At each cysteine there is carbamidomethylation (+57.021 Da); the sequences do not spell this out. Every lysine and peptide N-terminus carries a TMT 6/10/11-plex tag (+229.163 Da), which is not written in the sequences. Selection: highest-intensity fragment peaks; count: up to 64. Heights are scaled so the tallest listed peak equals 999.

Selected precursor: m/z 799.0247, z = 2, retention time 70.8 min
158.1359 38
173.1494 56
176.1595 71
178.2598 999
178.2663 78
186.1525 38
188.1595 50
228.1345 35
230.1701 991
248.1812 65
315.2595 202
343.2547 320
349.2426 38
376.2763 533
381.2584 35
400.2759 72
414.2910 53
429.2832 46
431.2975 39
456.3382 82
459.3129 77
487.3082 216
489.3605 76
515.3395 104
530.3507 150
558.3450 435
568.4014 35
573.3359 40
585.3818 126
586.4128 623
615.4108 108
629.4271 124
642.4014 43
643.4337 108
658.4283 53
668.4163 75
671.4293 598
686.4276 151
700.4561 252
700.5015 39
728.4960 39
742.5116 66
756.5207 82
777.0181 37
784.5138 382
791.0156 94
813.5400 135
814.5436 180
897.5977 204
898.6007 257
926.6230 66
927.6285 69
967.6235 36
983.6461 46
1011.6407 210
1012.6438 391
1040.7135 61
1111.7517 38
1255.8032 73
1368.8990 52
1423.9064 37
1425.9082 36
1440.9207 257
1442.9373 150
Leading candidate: LGSALILNPLK, 99%
Elemental formula: C69[13C]8H135N15[15N]2O18
Mass error: -2.0 ppm
Bond coverage: 10 of 10
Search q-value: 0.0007
Observed mass: 1596.035 Da
Residues whose order the peaks leave open: none
Assigned peaks:
376.28 → y(1)
489.36 → y(2)
586.41 → y(3)
700.46 → y(4)
813.54 → y(5)
926.62 → y(6)
343.25 → b(1)
400.28 → b(2)
487.31 → b(3)
558.35 → b(4)
671.43 → b(5)
784.51 → b(6)
897.60 → b(7)
1011.64 → b(8)
568.40 → y(3)-H2O
315.26 → a(1)
459.31 → a(3)
530.35 → a(4)
643.43 → a(5)
756.52 → a(6)
983.65 → a(8)
228.13 → LN internal
230.17 → tag ion
927.63 → y(6) isotope

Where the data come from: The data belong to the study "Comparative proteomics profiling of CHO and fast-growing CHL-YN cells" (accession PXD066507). In terms of species, the sample is from Cricetulus griseus. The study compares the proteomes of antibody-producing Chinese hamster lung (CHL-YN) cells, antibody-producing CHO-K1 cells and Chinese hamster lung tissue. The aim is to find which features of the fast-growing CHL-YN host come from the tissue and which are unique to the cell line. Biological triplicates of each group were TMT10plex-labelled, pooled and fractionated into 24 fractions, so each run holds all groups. The sample: tmt channels: CHO-K1-IgG cells, CHL-YN-IgG cells, lung tissue (triplicates); fraction: 23. Protein cleavage by trypsin. Instrument: Orbitrap Fusion Lumos; fragmentation: HCD.